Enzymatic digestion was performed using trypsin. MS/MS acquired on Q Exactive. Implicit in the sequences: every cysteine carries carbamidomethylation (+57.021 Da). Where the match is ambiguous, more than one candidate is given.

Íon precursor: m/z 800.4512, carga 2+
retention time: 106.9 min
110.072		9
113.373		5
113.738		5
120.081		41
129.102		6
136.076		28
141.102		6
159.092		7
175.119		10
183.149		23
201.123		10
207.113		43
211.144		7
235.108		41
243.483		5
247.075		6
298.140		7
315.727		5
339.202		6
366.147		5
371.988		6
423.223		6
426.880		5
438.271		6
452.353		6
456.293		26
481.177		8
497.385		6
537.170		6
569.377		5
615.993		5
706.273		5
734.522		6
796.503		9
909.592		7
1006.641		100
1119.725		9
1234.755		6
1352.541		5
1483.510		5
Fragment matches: 175.119 = y1+; 456.293 = y4+; 569.377 = y5+; 796.503 = y7+; 909.592 = y8+; 1006.641 = y9+; 1119.725 = y10+; 1234.755 = y11+; 235.108 = b2+; 366.147 = b3+; 481.177 = b4+; 207.113 = a2+; 183.149 = int. LP-CO; 211.144 = int. LP; 247.075 = int. MD; 339.202 = int. PIQ; 438.271 = int. PIQV; 120.081 = immonium F
Likeliest peptide: SFMDLPIQVLPLAR
Certainty: 99%
Mods: none; Monoisotopic mass: 1598.8854 Da; Error: +1.5 ppm; Bonds covered: 9 of 13; Observed mass: 1598.888 Da; Order not shown by the fragments: S1-F2, Q8-V9, P11-A13